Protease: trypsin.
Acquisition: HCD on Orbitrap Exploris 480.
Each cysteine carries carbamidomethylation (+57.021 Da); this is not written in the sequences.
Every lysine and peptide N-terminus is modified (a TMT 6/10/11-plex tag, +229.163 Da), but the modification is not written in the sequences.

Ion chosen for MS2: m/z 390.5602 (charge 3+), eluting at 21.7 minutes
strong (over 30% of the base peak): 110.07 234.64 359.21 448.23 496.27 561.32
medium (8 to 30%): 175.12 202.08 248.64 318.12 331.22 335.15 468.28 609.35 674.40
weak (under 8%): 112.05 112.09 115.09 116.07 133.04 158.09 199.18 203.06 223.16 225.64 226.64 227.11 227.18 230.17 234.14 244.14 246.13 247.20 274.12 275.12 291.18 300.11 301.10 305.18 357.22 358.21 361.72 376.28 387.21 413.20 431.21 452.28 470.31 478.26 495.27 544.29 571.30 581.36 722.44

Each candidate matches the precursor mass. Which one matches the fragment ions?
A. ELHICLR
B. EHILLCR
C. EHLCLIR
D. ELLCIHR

Option B, EHILLCR. Matched b and y ions by option: 8 for A, 12 for B, 8 for C and 2 for D.

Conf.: 0.99
Fragment matches:
y1	175.12
y2	335.15
y3	448.23
y4	561.32
y5	674.40
b1	359.21
b2	496.27
b2++	248.64
b3	609.35
b3++	305.18
b4	722.44
b4++	361.72
y1-NH3	158.09
y2-NH3	318.12
y3-NH3	431.21
y4-NH3	544.29
b2-H2O	478.26
a1	331.22
a2	468.28
a3	581.36
internal IL-CO	199.18
internal IL	227.18
internal LC-CO	246.13
internal LC	274.12
internal LLC	387.21
immonium H	110.07
immonium R-NH3	112.09
immonium C(cam)	133.04
cleaved tag	230.17